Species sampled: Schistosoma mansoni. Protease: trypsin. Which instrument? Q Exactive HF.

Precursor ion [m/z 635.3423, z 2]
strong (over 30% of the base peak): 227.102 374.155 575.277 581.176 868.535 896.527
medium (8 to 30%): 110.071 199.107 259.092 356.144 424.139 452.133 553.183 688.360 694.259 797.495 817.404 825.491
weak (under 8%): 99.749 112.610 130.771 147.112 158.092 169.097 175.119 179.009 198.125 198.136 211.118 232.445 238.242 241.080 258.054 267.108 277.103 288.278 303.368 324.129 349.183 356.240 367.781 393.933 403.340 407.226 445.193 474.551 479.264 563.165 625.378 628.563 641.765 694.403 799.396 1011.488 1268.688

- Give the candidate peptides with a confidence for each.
  * ARKPTASLAPEE [99%]

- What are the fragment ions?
  b(2)-NH3 (211.118), y(2)-H2O (259.092), y(2) (277.103), y(3)-H2O (356.144), b(3) (356.240), y(3) (374.155), y(4) (445.193), b(6) (625.378), b(7)-H2O (694.403), a(8) (797.495), b(8) (825.491), a(9) (868.535), b(9) (896.527)

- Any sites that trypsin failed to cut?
  Number missed: 1, directly after R2.